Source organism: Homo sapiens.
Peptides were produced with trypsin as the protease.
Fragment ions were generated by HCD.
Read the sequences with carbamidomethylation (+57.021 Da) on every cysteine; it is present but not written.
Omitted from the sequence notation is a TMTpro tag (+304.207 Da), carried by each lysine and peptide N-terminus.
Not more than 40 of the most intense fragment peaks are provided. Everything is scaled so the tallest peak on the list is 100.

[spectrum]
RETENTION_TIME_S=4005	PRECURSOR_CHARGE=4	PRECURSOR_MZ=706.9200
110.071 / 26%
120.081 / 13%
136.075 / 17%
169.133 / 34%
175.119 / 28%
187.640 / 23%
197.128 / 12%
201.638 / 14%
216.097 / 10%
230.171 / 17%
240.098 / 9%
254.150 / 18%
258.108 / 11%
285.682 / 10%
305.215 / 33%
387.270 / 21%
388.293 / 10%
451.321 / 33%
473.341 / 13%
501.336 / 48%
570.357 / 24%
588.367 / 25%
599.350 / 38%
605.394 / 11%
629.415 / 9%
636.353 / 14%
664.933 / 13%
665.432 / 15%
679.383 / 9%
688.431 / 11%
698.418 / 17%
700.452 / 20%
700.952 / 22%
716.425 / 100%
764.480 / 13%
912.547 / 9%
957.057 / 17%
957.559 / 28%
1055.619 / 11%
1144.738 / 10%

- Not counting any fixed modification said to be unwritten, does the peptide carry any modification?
  No, none to report.

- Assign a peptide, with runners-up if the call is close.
  PVSQPVGAEQQAALLKPDLVR, probability 99%

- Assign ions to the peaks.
  - 169.133: internal PV-CO
- 175.119: y1
- 197.128: internal PV
- 216.097: internal SQ
- 240.098: internal EQ-H2O
- 254.150: internal PVG
- 258.108: internal EQ
- 305.215: intact tag
- 387.270: y3
- 473.341: a2
- 501.336: b2
- 570.357: b3-H2O
- 588.367: b3
- 599.350: y5
- 629.415: y8²⁺
- 664.933: y9²⁺
- 665.432: y9²⁺+i
- 688.431: a4
- 698.418: b4-H2O
- 700.452: y10²⁺
- 700.952: y10²⁺+i
- 716.425: b4
- 764.480: y11²⁺
- 912.547: b6
- 957.057: y15²⁺
- 957.559: y15²⁺+i
- 1144.738: y7

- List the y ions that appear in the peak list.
  y1, y3, y5, y7, y8, y9, y10, y11 and y15.

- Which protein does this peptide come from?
  Serine/threonine-protein kinase WNK3 (WNK3, Q9BYP7), residues 680 to 700.

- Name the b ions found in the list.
  b2, b3, b4 and b6.

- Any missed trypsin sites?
  No, none.